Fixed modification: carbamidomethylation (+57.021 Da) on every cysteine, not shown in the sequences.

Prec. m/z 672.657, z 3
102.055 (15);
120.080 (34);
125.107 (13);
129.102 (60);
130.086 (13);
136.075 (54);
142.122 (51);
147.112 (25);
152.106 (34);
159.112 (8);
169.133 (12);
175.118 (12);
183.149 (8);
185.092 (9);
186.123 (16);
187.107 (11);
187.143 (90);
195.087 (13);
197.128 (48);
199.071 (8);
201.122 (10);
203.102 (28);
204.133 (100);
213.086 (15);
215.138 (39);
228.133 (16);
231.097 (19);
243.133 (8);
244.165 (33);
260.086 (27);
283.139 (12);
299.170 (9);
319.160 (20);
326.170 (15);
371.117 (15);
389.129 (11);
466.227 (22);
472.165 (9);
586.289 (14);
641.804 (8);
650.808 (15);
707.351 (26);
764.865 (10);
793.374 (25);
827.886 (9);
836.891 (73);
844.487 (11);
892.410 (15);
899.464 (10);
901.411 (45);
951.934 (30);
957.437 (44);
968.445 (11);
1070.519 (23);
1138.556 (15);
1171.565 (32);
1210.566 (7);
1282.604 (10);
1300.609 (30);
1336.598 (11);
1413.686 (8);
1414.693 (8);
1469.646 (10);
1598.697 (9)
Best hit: LTESGDIETIGRYDFDGK
Reliability: 99%
Share of listed intensity explained: 75% | Cleavages seen: 14 of 17 | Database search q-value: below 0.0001 | Neutral mass: 2014.949 Da
Labelled peaks: 147.11 -> y1, 204.13 -> y2, 319.16 -> y3, 466.23 -> y4, 957.44 -> y8, 1070.52 -> y9, 1171.57 -> y10, 586.29 -> y10(2+), 1300.61 -> y11, 650.81 -> y11(2+), 1413.69 -> y12, 707.35 -> y12(2+), 764.87 -> y13(2+), 793.37 -> y14(2+), 836.89 -> y15(2+), 901.41 -> y16(2+), 951.93 -> y17(2+), 215.14 -> b2, 129.10 -> y1-18, 130.09 -> y1-17, 186.12 -> y2-18, 187.11 -> y2-17, 1282.60 -> y11-18, 641.80 -> y11-18(2+), 827.89 -> y15-18(2+), 892.41 -> y16-18(2+), 197.13 -> b2-18, 326.17 -> b3-18, 187.14 -> a2, 203.10 -> int(TE-28), 213.09 -> int(TE-18), 231.10 -> int(TE), 243.13 -> int(IE), 260.09 -> int(SGD), 389.13 -> int(ESGD), 102.06 -> immonium E, 120.08 -> immonium F, 136.08 -> immonium Y, 1414.69 -> y12 iso1

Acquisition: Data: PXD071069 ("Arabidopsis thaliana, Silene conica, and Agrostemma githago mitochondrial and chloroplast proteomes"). Recorded for this sample: organism: Arabidopsis thaliana; strain: Col-0; material: purified chloroplasts from rosette leaves; time: about 9 weeks after sowing; medium: potting mix, short day (10 h light); extract: PreOmics iST lysis, S-trap tryptic digest. The sample was digested using trypsin. Data were collected with HCD fragmentation on Q Exactive HF.